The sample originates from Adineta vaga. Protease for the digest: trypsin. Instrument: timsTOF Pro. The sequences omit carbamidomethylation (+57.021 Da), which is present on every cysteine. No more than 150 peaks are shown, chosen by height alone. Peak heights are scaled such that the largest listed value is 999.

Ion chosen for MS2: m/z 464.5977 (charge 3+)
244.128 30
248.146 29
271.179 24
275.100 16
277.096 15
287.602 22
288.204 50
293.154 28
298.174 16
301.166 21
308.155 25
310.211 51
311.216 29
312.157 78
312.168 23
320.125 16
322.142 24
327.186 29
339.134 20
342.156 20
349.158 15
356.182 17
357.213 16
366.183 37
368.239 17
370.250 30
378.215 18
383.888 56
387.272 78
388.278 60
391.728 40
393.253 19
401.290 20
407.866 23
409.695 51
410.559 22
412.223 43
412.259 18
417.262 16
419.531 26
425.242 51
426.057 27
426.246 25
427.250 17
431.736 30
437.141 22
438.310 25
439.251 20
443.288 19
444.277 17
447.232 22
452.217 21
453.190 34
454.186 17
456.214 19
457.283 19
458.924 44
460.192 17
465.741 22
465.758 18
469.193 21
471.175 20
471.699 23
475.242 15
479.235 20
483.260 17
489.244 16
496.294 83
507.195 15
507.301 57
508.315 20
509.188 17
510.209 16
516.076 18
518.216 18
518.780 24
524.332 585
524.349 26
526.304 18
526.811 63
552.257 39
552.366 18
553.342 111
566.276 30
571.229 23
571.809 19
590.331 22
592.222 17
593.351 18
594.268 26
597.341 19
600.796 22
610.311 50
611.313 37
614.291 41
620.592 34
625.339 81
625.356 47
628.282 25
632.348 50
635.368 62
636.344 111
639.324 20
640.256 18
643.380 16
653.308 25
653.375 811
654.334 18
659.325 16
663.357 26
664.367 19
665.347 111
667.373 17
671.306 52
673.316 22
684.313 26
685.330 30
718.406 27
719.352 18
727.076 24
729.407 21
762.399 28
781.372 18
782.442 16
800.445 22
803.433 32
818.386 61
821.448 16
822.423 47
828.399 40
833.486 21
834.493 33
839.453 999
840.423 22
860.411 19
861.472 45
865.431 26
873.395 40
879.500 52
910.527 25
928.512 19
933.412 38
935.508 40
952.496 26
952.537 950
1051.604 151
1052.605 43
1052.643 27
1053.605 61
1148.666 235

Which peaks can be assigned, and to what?
288.204 [y2] | 387.272 [y3] | 524.332 [y4] | 653.375 [y5] | 327.186 [y5++] | 839.453 [y6] | 952.537 [y7] | 1051.604 [y8] | 526.304 [y8++] | 1148.666 [y9] | 632.348 [y10++] | 244.128 [b2] | 553.342 [b5] | 271.179 [y2-NH3] | 370.250 [y3-NH3] | 507.301 [y4-NH3] | 635.368 [y5-H2O] | 636.344 [y5-NH3] | 821.448 [y6-H2O] | 822.423 [y6-NH3] | 935.508 [y7-NH3] | 458.924 [p-NH3+++] | 310.211 [internal PVL] | 312.157 [internal DPV] | 425.242 [internal DPVL] | 453.190 [internal WEH] | 496.294 [internal PVLW] | 552.257 [internal WEHV] | 566.276 [internal LWEH] | 625.339 [internal PVLWE] | 762.399 [internal PVLWEH] | 426.246 [internal DPVL M+1] | 1052.605 [y8 M+1]

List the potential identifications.
KDPVLWEHVLR
Posterior probability: 0.99
Alternative assignments: none close

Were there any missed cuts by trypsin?
The enzyme failed to cut after K1, giving a count of 1.

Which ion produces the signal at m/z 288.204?
m/z: 288.204 | Ion: y2 | Description: the last 2 residues (LR), charge 1+

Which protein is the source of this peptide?
Clathrin heavy chain (EDS130_LOCUS25631, A0A814WMR0, Adineta ricciae), residues 951 to 961 (other genes whose proteins hold it: 1).